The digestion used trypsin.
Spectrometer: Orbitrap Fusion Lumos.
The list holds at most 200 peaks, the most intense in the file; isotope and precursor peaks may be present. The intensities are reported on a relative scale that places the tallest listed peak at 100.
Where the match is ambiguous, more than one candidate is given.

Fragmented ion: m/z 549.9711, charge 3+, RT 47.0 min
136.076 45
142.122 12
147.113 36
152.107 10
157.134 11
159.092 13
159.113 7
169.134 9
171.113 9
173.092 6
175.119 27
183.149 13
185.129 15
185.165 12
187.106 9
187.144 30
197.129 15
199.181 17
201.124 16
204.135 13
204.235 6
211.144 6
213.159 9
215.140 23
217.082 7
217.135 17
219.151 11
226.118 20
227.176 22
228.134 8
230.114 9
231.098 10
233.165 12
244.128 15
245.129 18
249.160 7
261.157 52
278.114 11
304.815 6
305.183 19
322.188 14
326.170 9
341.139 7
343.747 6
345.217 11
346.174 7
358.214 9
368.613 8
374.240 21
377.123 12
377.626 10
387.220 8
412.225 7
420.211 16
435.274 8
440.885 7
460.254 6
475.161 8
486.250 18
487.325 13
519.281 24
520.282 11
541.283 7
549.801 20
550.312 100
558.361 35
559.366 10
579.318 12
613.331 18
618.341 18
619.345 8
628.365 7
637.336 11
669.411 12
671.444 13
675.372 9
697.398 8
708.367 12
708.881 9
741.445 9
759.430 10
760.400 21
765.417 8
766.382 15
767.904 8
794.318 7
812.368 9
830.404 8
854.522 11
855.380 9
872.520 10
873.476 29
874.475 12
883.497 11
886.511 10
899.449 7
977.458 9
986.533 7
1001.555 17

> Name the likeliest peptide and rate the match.
LTEEDKNFIALINK, probability 99%

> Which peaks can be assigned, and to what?
  261.157 y2
  147.113 y1
  558.361 y5
  187.144 a2
  215.140 b2
  374.240 y3
  197.129 b2-18
  244.128 y2-17
  671.444 y6
  487.325 y4
  559.366 y5 isotope
  326.170 b3-18
  708.881 y12-17(2+)
  977.458 b8
  767.904 y13(2+)

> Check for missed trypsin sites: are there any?
1, after K6.

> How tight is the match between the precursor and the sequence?
Referenced to the computed m/z of 549.9699, the error is +2.1 ppm.